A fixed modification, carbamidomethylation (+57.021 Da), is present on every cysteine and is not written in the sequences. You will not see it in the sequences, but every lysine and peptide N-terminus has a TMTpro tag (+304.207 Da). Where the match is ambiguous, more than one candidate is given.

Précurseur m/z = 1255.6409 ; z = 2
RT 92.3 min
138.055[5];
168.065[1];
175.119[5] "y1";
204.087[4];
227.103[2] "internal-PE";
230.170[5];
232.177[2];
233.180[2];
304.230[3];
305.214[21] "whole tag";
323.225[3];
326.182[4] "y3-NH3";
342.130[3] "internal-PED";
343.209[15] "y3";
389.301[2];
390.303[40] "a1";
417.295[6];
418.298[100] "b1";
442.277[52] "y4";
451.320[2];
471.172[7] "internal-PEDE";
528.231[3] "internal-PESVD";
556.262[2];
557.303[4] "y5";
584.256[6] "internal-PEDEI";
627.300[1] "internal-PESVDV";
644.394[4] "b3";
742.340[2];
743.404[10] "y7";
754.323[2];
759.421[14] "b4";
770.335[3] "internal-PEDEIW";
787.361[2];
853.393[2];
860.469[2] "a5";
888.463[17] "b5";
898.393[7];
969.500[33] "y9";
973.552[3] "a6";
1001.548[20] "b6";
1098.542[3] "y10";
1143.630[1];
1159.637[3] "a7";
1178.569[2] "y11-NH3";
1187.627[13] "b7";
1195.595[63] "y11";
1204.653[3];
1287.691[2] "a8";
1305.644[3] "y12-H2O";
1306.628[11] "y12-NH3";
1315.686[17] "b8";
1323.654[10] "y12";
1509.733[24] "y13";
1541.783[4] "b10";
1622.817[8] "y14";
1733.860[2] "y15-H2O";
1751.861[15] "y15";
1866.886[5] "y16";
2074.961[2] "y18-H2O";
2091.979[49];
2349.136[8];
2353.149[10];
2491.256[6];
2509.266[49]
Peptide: IPEDEIWQPEPESVDVPAR
Confidence: 0.99
Elemental formula: C106[13C]7H173N25[15N]2O37
Mass error: +0.4 ppm
Matched intensity: 76%
Cleavages seen: 14 of 18
Protein: Amine oxidase [flavin-containing] B (Maob, P19643)
Location: 457-475

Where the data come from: Taxon: Rattus norvegicus. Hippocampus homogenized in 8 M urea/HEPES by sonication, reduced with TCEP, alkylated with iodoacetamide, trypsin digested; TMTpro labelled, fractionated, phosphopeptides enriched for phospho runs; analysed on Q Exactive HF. Experimental condition: material: hippocampus; time: young adult (8 weeks old at start); tmt mix: ethanol gavage and water gavage rats; fraction: 8. Cleaved with trypsin. Measured on Q Exactive HF.